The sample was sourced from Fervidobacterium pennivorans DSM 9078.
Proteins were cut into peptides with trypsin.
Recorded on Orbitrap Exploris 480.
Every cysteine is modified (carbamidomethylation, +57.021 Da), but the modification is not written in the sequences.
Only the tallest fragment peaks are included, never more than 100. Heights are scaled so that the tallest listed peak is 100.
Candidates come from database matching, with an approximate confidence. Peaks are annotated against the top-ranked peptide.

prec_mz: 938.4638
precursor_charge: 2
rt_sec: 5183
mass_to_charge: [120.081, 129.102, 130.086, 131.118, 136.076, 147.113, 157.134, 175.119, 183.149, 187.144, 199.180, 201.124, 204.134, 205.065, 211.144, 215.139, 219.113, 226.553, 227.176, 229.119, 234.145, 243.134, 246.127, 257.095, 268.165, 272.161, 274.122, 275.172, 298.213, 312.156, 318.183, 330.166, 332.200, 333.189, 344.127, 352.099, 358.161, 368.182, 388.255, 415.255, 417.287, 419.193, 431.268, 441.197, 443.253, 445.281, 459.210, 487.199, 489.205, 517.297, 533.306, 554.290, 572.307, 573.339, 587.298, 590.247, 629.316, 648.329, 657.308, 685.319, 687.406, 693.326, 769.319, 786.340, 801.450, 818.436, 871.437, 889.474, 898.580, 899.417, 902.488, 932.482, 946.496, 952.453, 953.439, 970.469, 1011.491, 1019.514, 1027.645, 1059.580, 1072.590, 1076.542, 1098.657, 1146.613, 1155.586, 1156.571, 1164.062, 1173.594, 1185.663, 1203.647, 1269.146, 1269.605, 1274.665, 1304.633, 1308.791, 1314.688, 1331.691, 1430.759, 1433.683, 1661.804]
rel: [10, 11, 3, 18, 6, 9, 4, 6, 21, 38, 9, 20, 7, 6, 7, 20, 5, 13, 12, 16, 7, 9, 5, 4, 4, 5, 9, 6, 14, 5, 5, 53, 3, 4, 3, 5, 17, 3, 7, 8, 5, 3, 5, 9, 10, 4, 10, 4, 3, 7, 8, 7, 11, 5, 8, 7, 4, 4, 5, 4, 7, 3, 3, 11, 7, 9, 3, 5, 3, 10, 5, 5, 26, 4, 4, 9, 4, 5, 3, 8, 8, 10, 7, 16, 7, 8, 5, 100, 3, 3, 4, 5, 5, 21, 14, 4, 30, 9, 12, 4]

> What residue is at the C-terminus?
Lysine, symbol K.

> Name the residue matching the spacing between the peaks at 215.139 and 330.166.
Peak-to-peak difference 115.027; matches aspartate (D), residue mass 115.027.

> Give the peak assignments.
1173.594 y_12, 330.166 b_3, 187.144 a_2, 1304.633 y_13, 215.139 b_2, 358.161 int. DIE, 1433.683 y_14, 129.102 y_1-18, 1076.542 y_11, 443.253 b_4, 147.113 y_1, 415.255 a_4, 587.298 y_12^2, 1156.571 y_12-17, 388.255 y_4, 1155.586 y_12-18, 204.134 y_2, 517.297 y_5, 554.290 b_5-18, 801.450 y_8, 687.406 y_7, 275.172 y_3, 932.482 y_9, 1019.514 y_10, 312.156 b_3-18, 1661.804 y_16, 685.319 b_6-18, 487.199 int. PGSMN, 130.086 y_1-17, 489.205 int. DIEM

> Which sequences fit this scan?
TIDIEMPGSMNGLELAGK
ID confidence: very strong, 99%
Could also be: none close

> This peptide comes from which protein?
Response regulator with CheY-like receiver, AAA-type ATPase, and DNA-binding domains (Ferpe_1792, H9UEA2), residues 51 to 68.

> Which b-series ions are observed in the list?
b2, b3 and b4.